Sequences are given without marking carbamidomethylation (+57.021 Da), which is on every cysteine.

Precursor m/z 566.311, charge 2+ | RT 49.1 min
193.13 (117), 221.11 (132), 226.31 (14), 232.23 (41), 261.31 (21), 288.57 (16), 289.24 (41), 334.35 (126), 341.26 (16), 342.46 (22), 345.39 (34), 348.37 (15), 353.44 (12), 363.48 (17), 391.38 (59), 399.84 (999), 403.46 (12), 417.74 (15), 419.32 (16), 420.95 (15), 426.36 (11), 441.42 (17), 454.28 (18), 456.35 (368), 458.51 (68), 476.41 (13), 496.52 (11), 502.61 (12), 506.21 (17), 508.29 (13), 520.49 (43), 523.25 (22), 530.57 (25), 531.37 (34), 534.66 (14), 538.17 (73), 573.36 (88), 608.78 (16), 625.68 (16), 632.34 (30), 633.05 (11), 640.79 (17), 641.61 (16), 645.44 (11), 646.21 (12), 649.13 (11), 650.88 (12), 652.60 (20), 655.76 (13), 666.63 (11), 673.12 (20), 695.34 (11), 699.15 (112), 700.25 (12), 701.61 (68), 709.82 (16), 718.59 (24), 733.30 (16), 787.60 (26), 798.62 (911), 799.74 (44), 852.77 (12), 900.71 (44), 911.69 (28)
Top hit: GYLPQDLIGR
Reliability: almost certain, 99%
Other possibilities: -
Formula: C51H82N14O15 | Calculated mass: 1130.6084 Da | Matched intensity: 78% | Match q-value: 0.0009 | Species: Drosophila melanogaster | Order taken from the database: G9-R10
Assignments:
ion	m/z
y7^2+	399.84
y7	798.62
y8^2+	456.35
b2	221.11
b3	334.35
a2	193.13
y5	573.36
y9^2+	538.17
y4	458.51
y6	701.61
y7 isotope	799.74
b8	900.71
y2	232.23
a5	531.37
y3	345.39
y8	911.69
b7	787.60

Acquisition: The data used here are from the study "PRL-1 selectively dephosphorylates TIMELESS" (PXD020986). The sample analysed here came from Drosophila melanogaster. Recorded for this sample: strain: S2; material: cells, immunoprecipitated gel band. Digest: trypsin. The mass spectrometer used was LTQ Orbitrap Elite, with CID as the fragmentation method. Low-resolution MS/MS; allow 0.5 m/z on fragment masses.